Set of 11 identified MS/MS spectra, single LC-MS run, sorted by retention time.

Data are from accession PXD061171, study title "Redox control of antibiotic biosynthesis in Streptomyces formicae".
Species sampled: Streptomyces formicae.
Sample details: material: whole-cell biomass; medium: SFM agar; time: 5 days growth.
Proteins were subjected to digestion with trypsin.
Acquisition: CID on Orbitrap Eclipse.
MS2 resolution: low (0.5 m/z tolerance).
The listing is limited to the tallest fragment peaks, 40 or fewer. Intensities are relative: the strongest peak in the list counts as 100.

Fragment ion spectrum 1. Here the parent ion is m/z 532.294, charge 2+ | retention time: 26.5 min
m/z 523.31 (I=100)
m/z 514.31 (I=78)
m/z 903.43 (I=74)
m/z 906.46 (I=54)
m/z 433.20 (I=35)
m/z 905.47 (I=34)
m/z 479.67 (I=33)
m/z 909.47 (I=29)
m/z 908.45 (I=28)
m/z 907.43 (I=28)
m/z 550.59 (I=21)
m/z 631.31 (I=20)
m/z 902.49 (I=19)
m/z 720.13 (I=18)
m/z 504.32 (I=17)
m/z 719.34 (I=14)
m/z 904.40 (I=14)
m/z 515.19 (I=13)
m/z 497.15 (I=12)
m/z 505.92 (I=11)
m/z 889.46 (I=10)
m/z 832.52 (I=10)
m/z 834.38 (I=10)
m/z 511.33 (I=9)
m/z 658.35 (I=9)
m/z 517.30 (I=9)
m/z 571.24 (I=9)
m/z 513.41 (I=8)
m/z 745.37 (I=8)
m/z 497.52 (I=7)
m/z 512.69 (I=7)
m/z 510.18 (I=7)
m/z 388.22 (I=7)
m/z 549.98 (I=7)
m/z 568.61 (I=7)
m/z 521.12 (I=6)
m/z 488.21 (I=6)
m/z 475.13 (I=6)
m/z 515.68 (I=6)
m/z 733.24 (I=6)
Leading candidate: [+304.2071]-GAPGASSGR (99%)
Molecular formula: C37[13C]7H75N13[15N]2O15
Calculated monoisotopic mass: 1062.5743 Da
Backbone bonds with an ion: 5 of 8
Source protein: Multimodular transpeptidase-transglycosylase (KY5_4042c, A0A291QB82)
Location: 22-30
Residues whose order the peaks leave open: G1-A2, P3-A5
Explained peaks: 631.31 y7 | 433.20 b2 | 658.35 b5 | 745.37 b6 | 832.52 b7 | 889.46 b8 | 388.22 y4-H2O | 523.31 parent-H2O 2+

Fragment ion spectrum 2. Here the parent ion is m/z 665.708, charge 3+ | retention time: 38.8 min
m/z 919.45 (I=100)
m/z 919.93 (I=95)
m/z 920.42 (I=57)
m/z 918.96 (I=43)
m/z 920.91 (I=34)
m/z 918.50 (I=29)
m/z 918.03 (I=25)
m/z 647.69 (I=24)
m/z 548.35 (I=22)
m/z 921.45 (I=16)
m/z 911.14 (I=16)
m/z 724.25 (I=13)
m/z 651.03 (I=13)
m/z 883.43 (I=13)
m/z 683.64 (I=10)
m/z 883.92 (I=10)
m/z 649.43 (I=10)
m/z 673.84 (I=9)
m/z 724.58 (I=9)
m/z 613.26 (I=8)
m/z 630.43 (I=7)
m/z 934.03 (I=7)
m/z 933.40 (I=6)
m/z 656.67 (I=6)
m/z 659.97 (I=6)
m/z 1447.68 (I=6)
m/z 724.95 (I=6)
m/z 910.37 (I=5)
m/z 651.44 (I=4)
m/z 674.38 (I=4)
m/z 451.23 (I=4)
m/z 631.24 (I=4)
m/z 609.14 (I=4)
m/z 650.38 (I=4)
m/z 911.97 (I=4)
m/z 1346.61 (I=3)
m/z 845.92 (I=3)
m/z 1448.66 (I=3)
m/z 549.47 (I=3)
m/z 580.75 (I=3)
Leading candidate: [+304.2071]-SVRPGGQSSGETPK[+304.2071] (90%)
Molecular formula: C72[13C]14H145N21[15N]4O28
Calculated monoisotopic mass: 1994.1042 Da
Backbone bonds with an ion: 4 of 13
Source protein: Uncharacterized protein (KY5_7844c, A0A291QMT0)
Location: 61-74
Residues whose order the peaks leave open: S1-S9, G10-E11
Explained peaks: 451.23 y1 | 548.35 y2 | 649.43 y3 | 580.75 b9 2+ | 1346.61 b11 | 673.84 b11 2+ | 1447.68 b12 | 724.25 b12 2+ | 630.43 b3-NH3 | 659.97 parent-H2O 3+ | 549.47 y2 isotope | 631.24 b3-NH3 isotope | 650.38 y3 isotope | 1448.66 b12 isotope

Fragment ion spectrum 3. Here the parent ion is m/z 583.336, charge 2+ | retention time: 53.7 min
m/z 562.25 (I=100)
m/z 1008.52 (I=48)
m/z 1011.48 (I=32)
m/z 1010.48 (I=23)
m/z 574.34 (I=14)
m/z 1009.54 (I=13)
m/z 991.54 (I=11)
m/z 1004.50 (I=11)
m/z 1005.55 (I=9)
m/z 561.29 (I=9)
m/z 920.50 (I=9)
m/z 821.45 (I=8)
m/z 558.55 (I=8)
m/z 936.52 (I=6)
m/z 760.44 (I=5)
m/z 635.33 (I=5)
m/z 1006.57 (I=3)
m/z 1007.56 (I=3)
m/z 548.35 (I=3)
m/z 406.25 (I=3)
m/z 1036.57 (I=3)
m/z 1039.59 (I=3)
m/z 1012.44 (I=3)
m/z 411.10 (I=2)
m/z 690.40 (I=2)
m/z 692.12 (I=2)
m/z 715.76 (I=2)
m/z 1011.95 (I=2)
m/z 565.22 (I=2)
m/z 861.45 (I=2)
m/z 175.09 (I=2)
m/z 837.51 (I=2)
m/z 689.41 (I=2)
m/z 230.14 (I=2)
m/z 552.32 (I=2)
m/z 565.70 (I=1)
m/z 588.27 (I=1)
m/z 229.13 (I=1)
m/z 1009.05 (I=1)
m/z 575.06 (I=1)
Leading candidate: [+304.2071]-TATGWVAR (90%)
Molecular formula: C46[13C]7H85N13[15N]2O14
Calculated monoisotopic mass: 1164.6576 Da
Backbone bonds with an ion: 5 of 7
Source protein: TraB protein (KY5_2571, A0A291Q7A6)
Location: 119-126
Residues whose order the peaks leave open: A2-G4
Explained peaks: 175.09 y1 | 760.44 y7 | 406.25 b1 | 635.33 b4 | 821.45 b5 | 920.50 b6 | 991.54 b7 | 561.29 b3-NH3 | 574.34 parent-H2O 2+

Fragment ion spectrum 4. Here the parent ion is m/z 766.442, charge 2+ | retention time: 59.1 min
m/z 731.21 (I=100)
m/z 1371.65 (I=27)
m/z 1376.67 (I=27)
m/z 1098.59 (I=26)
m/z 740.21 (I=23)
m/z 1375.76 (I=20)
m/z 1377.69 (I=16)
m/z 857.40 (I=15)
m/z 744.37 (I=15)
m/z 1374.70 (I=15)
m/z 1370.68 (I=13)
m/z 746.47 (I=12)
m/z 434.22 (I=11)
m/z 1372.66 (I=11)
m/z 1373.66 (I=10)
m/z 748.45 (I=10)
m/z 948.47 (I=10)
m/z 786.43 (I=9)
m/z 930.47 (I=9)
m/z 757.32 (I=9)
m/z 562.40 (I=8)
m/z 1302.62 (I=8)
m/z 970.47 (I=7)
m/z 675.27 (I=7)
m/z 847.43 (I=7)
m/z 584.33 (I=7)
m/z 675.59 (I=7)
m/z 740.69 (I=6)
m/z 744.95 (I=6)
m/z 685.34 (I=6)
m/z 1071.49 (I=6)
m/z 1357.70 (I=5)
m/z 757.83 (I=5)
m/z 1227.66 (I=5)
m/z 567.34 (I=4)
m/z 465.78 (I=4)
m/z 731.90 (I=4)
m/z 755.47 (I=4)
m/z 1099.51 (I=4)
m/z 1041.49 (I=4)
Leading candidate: [+304.2071]-EGALATTPLQAR (99%)
Molecular formula: C60[13C]7H115N17[15N]2O21
Calculated monoisotopic mass: 1530.8690 Da
Backbone bonds with an ion: 8 of 11
Source protein: Phosphoenolpyruvate-dihydroxyacetone phosphotransferase, ADP-binding subunit DhaL (KY5_0812, A0A291Q251)
Location: 153-164
Residues whose order the peaks leave open: P8-A11
Explained peaks: 584.33 y5 | 685.34 y6 | 786.43 y7 | 857.40 y8 | 970.47 y9 | 1041.49 y10 | 1098.59 y11 | 434.22 b1 | 562.40 b3 | 675.27 b4 | 746.47 b5 | 847.43 b6 | 948.47 b7 | 1357.70 b11 | 567.34 y5-NH3 | 930.47 b7-H2O | 757.32 parent-H2O 2+ | 1099.51 y11 isotope

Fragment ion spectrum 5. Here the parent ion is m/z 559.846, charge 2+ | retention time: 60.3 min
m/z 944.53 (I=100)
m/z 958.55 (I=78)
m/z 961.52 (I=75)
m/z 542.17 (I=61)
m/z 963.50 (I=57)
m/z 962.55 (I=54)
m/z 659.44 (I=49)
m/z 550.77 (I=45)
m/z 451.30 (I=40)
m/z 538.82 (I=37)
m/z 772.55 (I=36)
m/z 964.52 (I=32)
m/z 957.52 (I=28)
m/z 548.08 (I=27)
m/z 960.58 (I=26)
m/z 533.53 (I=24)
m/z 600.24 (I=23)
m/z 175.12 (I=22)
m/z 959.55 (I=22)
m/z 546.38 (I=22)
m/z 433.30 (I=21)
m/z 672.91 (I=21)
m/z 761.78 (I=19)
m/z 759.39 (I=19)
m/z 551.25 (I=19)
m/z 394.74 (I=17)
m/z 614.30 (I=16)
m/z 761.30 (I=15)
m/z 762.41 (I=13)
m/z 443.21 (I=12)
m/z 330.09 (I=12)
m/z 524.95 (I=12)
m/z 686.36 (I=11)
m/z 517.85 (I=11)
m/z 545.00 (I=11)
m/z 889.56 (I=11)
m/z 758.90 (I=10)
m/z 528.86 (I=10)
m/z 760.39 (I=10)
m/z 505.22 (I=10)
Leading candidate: [+304.2071]-QLIIGDR (98%)
Molecular formula: C43[13C]7H88N12[15N]2O14
Calculated monoisotopic mass: 1117.6780 Da
Backbone bonds with an ion: 5 of 6
Source protein: ATP synthase subunit alpha (atpA, A0ABY3WLA3)
Location: 169-175
Residues whose order the peaks leave open: G5-D6
Explained peaks: 175.12 y1 | 686.36 y6 | 433.30 b1 | 546.38 b2 | 659.44 b3 | 772.55 b4 | 944.53 b6 | 330.09 y3-NH3 | 443.21 y4-NH3 | 550.77 parent-H2O 2+

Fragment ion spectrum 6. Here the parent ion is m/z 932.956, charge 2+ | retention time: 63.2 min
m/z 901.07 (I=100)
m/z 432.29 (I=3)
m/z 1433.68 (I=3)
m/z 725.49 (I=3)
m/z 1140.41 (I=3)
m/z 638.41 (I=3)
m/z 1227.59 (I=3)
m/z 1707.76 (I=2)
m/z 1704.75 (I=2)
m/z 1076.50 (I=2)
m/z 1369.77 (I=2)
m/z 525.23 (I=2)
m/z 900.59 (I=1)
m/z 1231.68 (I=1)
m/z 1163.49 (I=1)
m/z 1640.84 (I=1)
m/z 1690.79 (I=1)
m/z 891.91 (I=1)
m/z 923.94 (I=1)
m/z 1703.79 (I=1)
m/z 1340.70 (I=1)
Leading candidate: [+304.2071]-GYLSPYM[+15.9949]VSDQER (90%)
Molecular formula: C75[13C]7H126N18[15N]2O27S
Calculated monoisotopic mass: 1863.8998 Da
Backbone bonds with an ion: 5 of 12
Residues whose order the peaks leave open: G1-L3, P5-V8, S9-D10, Q11-E12
Explained peaks: 432.29 y3 | 1140.41 y9 | 1227.59 y10 | 638.41 b3 | 725.49 b4 | 1231.68 b8 | 1433.68 b10 | 1690.79 b12

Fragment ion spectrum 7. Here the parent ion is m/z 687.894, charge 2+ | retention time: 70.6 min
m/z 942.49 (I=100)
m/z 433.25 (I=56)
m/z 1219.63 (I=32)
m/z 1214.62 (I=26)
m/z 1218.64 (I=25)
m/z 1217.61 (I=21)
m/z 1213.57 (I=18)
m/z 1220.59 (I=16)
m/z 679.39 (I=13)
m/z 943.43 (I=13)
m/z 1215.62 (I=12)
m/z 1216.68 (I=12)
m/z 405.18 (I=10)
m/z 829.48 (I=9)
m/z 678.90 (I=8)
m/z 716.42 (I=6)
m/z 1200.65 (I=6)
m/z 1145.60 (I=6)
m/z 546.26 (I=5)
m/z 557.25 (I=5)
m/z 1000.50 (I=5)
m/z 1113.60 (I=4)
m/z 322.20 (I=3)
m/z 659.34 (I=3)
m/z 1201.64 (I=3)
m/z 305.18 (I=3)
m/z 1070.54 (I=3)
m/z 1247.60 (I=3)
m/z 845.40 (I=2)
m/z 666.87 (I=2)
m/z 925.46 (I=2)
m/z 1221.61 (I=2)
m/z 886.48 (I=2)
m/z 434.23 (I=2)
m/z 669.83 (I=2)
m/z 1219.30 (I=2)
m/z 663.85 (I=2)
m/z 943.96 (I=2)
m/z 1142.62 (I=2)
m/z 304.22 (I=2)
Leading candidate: [+304.2071]-QPWLGNLSR (99%)
Molecular formula: C56[13C]7H100N16[15N]2O16
Calculated monoisotopic mass: 1373.7740 Da
Backbone bonds with an ion: 8 of 8
Source protein: Secreted tripeptidyl aminopeptidase (KY5_2903c, A0A291Q868)
Location: 350-358
Residues whose order the peaks leave open: none
Explained peaks: 546.26 y5 | 659.34 y6 | 845.40 y7 | 942.49 y8 | 433.25 b1 | 716.42 b3 | 829.48 b4 | 886.48 b5 | 1000.50 b6 | 1113.60 b7 | 1200.65 b8 | 925.46 y8-NH3 | 405.18 a1 | 678.90 parent-H2O 2+ | 434.23 b1 isotope | 943.43 y8 isotope | 1201.64 b8 isotope

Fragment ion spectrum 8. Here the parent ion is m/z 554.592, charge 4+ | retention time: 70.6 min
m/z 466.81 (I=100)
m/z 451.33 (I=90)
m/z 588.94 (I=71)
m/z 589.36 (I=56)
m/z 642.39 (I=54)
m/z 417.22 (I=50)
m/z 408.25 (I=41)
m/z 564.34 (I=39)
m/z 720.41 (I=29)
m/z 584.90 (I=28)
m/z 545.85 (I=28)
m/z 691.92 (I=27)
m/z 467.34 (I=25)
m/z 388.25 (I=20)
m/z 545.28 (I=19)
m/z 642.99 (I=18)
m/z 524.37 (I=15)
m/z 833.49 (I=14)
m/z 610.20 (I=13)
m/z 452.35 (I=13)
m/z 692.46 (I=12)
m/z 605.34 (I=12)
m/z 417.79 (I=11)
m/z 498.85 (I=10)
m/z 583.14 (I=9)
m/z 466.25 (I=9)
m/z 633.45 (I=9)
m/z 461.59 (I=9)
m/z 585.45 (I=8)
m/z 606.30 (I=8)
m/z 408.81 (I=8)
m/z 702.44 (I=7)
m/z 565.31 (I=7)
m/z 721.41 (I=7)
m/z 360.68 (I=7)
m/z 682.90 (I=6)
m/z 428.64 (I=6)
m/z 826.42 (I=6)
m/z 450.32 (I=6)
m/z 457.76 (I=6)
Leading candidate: [+304.2071]-SVQTLVDGDK[+304.2071]LK[+304.2071] (99%)
Molecular formula: C80[13C]21H174N18[15N]6O29
Calculated monoisotopic mass: 2214.3405 Da
Backbone bonds with an ion: 7 of 11
Source protein: Triosephosphate isomerase (tpiA, A0A291Q5X7)
Location: 56-67
Residues whose order the peaks leave open: S1-T4, G8-D9
Explained peaks: 451.33 y1 | 564.34 y2 | 498.85 y3 2+ | 584.90 y5 2+ | 642.39 y6 2+ | 428.64 y6 3+ | 691.92 y7 2+ | 720.41 b4 | 833.49 b5 | 466.81 b6 2+ | 524.37 b7 2+ | 610.20 b9 2+ | 826.42 b10 2+ | 682.90 y7-H2O 2+ | 702.44 b4-H2O | 457.76 b6-H2O 2+ | 452.35 y1 isotope | 565.31 y2 isotope | 721.41 b4 isotope

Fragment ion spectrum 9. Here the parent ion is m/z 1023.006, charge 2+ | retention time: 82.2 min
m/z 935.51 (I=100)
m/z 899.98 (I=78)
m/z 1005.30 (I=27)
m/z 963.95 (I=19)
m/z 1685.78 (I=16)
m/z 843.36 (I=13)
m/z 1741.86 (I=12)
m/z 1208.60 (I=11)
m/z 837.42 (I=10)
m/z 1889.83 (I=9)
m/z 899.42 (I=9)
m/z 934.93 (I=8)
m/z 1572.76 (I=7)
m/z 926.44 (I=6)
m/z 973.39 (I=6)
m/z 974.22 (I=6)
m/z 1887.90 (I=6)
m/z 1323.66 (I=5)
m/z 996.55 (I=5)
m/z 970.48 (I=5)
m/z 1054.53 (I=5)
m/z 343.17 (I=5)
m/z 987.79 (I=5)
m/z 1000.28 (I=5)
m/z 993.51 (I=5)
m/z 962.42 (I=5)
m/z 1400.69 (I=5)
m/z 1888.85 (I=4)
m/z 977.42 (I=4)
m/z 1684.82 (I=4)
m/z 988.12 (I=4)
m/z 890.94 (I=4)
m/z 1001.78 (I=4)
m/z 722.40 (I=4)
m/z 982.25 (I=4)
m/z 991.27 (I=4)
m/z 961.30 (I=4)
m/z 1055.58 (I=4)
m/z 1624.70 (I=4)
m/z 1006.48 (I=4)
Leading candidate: [+304.2071]-STNDDASIYEILDER (90%)
Molecular formula: C80[13C]7H138N20[15N]2O34
Calculated monoisotopic mass: 2043.9921 Da
Backbone bonds with an ion: 4 of 14
Source protein: Gluconolactonase (KY5_7883c, A0A291QMF2)
Location: 2-16
Residues whose order the peaks leave open: S1-D4, A6-E10, I11-D13, E14-R15
Explained peaks: 1208.60 y10 | 1323.66 y11 | 722.40 b4 | 837.42 b5 | 1400.69 b10 | 1741.86 b13 | 977.42 b7-H2O

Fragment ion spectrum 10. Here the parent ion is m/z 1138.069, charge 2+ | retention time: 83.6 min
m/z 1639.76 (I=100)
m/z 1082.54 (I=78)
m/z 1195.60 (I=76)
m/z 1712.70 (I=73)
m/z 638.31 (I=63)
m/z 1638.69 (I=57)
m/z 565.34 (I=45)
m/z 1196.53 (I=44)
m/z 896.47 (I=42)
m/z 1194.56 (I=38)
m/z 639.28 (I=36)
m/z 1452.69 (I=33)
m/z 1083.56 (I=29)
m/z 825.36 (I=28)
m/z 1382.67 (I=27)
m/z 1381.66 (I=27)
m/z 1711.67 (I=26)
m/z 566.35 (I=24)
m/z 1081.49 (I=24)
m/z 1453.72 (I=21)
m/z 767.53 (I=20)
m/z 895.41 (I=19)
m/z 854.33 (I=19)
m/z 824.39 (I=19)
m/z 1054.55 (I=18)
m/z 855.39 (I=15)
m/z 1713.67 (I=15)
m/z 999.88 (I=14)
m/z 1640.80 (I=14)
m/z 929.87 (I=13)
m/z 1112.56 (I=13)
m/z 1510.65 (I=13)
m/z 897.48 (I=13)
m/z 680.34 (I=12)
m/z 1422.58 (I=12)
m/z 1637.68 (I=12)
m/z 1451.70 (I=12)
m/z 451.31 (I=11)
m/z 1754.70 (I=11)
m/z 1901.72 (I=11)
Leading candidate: [+304.2071]-AFDGEAWGPWSSDGGK[+304.2071] (99%)
Molecular formula: C91[13C]14H149N21[15N]4O31
Calculated monoisotopic mass: 2274.1202 Da
Backbone bonds with an ion: 9 of 15
Source protein: Putative large secreted protein (KY5_3871c, A0A291QB01)
Location: 133-148
Residues whose order the peaks leave open: A1-D3, G4-E5, G8-W10
Explained peaks: 451.31 y1 | 565.34 y3 | 680.34 y4 | 767.53 y5 | 854.33 y6 | 1194.56 y9 | 1451.70 y11 | 1637.68 y13 | 638.31 b3 | 824.39 b5 | 895.41 b6 | 1081.49 b7

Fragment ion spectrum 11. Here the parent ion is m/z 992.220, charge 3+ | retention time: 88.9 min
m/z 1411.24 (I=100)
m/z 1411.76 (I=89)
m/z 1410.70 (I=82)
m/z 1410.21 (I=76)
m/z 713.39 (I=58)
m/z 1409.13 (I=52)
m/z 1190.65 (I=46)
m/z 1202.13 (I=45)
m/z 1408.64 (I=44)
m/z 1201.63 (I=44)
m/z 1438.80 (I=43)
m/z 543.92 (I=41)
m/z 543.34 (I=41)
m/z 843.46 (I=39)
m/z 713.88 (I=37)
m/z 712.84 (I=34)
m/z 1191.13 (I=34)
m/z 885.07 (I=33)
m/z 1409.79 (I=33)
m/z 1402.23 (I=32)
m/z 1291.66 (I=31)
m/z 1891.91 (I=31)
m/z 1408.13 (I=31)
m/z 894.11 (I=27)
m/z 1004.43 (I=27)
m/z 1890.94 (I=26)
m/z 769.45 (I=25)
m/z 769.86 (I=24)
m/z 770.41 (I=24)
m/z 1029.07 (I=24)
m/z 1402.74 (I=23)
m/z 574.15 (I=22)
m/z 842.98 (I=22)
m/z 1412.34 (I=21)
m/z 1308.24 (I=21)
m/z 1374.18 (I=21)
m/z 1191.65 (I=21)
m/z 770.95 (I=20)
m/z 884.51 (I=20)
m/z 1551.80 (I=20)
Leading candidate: [+304.2071]-GPHGK[+304.2071]PLEIFTWTVNDAASAVR (90%)
Molecular formula: C123[13C]14H214N32[15N]4O37
Calculated monoisotopic mass: 2973.6322 Da
Backbone bonds with an ion: 6 of 21
Source protein: Glycerophosphoryl diester phosphodiesterase (KY5_1899, A0A291Q610)
Location: 253-274
Residues whose order the peaks leave open: G1-H3, G4-K5, P6-E8, T11-D16, A17-R22
Explained peaks: 574.15 y6 | 1190.65 y19 2+ | 543.34 b5 2+ | 713.39 b8 2+ | 769.45 b9 2+ | 843.46 b10 2+ | 1201.63 b16 2+ | 884.51 y9-H2O or b11-H2O 2+